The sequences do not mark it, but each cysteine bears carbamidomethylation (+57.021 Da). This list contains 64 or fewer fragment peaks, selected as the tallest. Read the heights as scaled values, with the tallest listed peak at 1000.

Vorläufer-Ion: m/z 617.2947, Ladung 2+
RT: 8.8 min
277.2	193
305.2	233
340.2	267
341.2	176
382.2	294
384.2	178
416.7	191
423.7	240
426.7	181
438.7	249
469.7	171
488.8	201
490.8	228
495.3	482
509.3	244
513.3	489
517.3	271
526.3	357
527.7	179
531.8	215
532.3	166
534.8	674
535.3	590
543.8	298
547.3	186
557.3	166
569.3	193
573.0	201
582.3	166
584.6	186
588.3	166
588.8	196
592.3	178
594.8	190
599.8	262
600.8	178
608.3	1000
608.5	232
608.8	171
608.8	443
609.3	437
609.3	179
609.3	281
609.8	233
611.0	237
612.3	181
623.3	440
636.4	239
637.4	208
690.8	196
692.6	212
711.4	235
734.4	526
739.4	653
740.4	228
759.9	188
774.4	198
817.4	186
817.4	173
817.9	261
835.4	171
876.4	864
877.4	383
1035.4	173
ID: GNSVHQKTSEF
Probability: 0.99
Modifications: none
Chemical formula: C52H80N16O19
Monoisotopic mass: 1232.5786 Da
Intensity explained: 38%
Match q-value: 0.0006
Cleavage: one end was not made by the enzyme
Explained peaks:
277.2	193 [y2-H2O]
305.2	233 [none]
340.2	267 [b4-H2O]
341.2	176 [none]
382.2	294 [y3]
384.2	178 [none]
416.7	191 [none]
423.7	240 [none]
426.7	181 [none]
438.7	249 [y7++]
469.7	171 [none]
488.8	201 [none]
490.8	228 [none]
495.3	482 [b5]
509.3	244 [none]
513.3	489 [none]
517.3	271 [none]
526.3	357 [none]
527.7	179 [none]
531.8	215 [y9++]
532.3	166 [none]
534.8	674 [b10++]
535.3	590 [none]
543.8	298 [none]
547.3	186 [none]
557.3	166 [none]
569.3	193 [none]
573.0	201 [none]
582.3	166 [none]
584.6	186 [none]
588.3	166 [none]
588.8	196 [y10++]
592.3	178 [none]
594.8	190 [none]
599.8	262 [none]
600.8	178 [none]
608.3	1000 [parent-H2O++]
608.5	232 [none]
608.8	171 [none]
608.8	443 [none]
609.3	437 [none]
609.3	179 [none]
609.3	281 [none]
609.8	233 [none]
611.0	237 [none]
612.3	181 [none]
623.3	440 [b6]
636.4	239 [none]
637.4	208 [none]
690.8	196 [none]
692.6	212 [none]
711.4	235 [none]
734.4	526 [b7-NH3]
739.4	653 [y6]
740.4	228 [y6 13C]
759.9	188 [none]
774.4	198 [none]
817.4	186 [none]
817.4	173 [none]
817.9	261 [none]
835.4	171 [b8-NH3]
876.4	864 [y7]
877.4	383 [y7 13C]
1035.4	173 [none]

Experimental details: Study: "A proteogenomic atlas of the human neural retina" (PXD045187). Sample origin: Homo sapiens. Sample conditions: material: neural retina; clinical group: healthy (no visual impairment). The peptides result from digestion with chymotrypsin. The instrument was timsTOF Pro 2. Low-resolution MS/MS; allow 0.5 m/z on fragment masses.